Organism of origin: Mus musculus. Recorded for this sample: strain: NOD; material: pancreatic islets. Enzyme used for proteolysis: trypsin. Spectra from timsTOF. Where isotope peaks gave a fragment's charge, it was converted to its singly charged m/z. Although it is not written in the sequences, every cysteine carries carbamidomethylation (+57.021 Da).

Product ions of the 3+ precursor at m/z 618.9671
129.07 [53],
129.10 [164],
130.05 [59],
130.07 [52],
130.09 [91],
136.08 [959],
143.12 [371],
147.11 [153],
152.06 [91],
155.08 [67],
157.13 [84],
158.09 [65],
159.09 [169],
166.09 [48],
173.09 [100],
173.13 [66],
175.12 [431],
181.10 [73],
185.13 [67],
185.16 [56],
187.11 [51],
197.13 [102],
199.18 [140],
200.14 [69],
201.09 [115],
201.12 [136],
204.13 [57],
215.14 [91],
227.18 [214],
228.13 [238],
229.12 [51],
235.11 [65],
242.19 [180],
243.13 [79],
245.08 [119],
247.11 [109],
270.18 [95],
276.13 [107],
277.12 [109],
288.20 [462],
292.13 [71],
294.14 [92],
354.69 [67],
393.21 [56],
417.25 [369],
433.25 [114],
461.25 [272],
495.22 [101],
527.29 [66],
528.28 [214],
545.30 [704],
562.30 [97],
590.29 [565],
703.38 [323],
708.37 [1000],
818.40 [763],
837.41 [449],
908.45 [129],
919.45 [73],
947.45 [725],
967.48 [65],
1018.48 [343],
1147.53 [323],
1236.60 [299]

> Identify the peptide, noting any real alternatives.
[-17.0265]-QLVHELDEAEYQEIR - very high

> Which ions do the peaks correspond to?
136.08,imm(Y)
158.09,y1-NH3+
173.09,int(EA-CO)
175.12,y1+
197.13,a2+
201.09,int(EA)
201.12,int(LD-CO)
215.14,int(EL-CO)
229.12,int(LD)
243.13,int(EL)
245.08,int(DE)
288.20,y2+
292.13,int(YQ)
354.69,y5++
417.25,y3+
433.25,a4+
461.25,b4+
495.22,int(HELD)
527.29,y4-H2O+
528.28,y4-NH3+
545.30,y4+
562.30,a5+
590.29,b5+
703.38,b6+
708.37,y5+
818.40,b7+
837.41,y6+
908.45,y7+
919.45,a8+
947.45,b8+
1018.48,b9+
1147.53,b10+

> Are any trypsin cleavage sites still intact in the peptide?
It has none.

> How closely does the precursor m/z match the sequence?
By calculation the m/z is 618.9671, which means an error of 0.0 ppm.